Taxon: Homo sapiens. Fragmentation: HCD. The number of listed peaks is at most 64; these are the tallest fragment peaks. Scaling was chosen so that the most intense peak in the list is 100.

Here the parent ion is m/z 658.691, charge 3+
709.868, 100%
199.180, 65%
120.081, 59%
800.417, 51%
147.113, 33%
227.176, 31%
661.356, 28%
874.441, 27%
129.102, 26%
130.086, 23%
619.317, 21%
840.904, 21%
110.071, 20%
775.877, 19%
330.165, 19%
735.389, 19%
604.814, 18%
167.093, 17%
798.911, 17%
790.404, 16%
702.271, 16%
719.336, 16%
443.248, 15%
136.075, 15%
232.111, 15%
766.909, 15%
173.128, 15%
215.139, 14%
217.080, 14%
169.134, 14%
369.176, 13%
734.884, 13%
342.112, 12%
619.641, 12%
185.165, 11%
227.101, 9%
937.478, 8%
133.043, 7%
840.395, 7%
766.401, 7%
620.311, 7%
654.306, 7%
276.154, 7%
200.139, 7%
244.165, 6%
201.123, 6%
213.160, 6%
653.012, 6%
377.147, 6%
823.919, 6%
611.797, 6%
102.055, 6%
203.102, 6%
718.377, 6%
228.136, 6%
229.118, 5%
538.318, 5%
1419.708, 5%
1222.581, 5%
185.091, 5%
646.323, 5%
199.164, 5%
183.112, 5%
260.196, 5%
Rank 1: LLTDIPVGDLHPGEQLEK [almost certain]
Chemical formula: C88H144N22O29 | Bonds covered: 9 of 17 | Protein match: Trafficking protein particle complex subunit 11 (TRAPPC11, Q7Z392) | Residues: 822-839 | Organism: Homo sapiens | Measured neutral mass: 1973.051 Da
Assignments:
y1 147.11
y2 276.15
y7 800.42
y8 937.48
y11 2+ 611.80
y13 2+ 709.87
y14 2+ 766.40
y15 2+ 823.92
y16 2+ 874.44
b2 227.18
b4 443.25
y1-H2O 129.10
y1-NH3 130.09
b5-H2O 538.32
a2 199.18
parent-NH3 3+ 653.01
int(DI-CO) 201.12
int(LT) 215.14
int(TD) 217.08
int(DI) 229.12
int(LTD) 330.17
int(PVGD) 369.18
int(PVGDLH) 619.32
int(PGEQLE) 654.31
imm(E) 102.06
imm(H) 110.07